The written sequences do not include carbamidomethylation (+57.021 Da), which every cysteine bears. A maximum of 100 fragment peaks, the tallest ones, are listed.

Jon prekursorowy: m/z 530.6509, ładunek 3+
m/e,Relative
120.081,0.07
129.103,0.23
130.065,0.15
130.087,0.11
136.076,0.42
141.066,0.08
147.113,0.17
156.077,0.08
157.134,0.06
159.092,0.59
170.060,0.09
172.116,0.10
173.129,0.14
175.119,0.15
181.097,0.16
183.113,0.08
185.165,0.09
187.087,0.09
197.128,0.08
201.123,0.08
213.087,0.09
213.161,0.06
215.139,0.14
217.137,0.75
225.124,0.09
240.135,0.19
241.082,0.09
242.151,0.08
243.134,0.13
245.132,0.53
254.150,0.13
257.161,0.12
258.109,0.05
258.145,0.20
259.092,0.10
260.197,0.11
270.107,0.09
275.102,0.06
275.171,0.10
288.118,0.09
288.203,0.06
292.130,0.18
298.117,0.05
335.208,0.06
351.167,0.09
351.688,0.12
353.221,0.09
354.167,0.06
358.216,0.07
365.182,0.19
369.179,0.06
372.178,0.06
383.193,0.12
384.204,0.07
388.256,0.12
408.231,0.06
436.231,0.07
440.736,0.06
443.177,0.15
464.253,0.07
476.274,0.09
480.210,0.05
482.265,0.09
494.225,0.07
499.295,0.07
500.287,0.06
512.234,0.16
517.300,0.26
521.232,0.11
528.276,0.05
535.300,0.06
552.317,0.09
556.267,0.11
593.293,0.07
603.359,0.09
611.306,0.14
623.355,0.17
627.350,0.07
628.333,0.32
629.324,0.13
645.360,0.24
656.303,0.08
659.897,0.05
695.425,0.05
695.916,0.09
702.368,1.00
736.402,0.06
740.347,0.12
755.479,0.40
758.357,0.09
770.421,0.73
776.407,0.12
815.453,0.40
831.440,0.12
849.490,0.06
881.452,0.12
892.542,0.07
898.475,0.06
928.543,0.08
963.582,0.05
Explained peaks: 175.119: y1; 288.203: y2; 755.479: y7; 892.542: y8; 963.582: y9; 603.359: y11++; 659.897: y12++; 695.425: y13++; 201.123: b2; 183.113: b2-H2O; 254.150: b3-H2O; 173.129: a2
Candidates, best first:
  VTAILEAHPGITVIR	90%
Modifications: none | Mass error: +0.5 ppm | Intensity explained: 10% | Cleavages seen: 8 of 14 | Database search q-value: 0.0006 | Order not shown by the fragments: V1-T2, L5-E6, P9-V13
Likely interfering peptide: MLLPETDLK [z=2] - 147.113: y1; 245.132: b2; 260.197: y2; 358.216: b3; 476.274: y4; 702.368: y6; 815.453: y7; 928.543: y8

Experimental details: The sample under study is from Moorella thermoacetica ATCC 39073. Proteins extracted with 1% SDS and 8 M urea, sonicated, trypsin digested, C18 spin column cleanup; EASY-nano-LC 1200 coupled to Orbitrap Fusion Lumos, DDA, label-free. Recorded for this sample: strain: ATCC 39073. The peptides result from digestion with trypsin. For these measurements the instrument was Orbitrap Fusion Lumos and fragmentation was done by HCD.